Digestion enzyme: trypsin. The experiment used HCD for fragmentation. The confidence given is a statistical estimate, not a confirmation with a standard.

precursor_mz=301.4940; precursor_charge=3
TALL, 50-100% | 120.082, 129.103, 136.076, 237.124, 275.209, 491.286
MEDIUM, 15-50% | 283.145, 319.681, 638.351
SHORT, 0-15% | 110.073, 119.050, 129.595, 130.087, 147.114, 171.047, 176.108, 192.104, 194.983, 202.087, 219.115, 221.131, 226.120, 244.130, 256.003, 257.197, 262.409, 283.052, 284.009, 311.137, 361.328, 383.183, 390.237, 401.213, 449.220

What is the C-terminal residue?
Lysine, i.e. K.

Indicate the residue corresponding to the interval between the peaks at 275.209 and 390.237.
Taking the difference yields 115.028, in agreement with aspartate (D), residue mass 115.027.

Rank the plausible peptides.
TYFTDKK
Conf.: fairly confident, 90%

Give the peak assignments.
136.076 imm. Y | 120.082 imm. F | 129.103 y1-H2O | 491.286 y4 | 237.124 a2 | 275.209 y2 | 638.351 y5 | 319.681 y5(2+) | 390.237 y3 | 147.114 y1 | 244.130 int DK | 130.087 y1-NH3 | 257.197 y2-H2O | 401.213 y6(2+) | 129.595 y2-NH3(2+)

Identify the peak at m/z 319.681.
m/z 319.681 = y5(2+); the last 5 residues (FTDKK), charge 2+.

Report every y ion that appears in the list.
y1, y2, y3, y4, y5 and y6.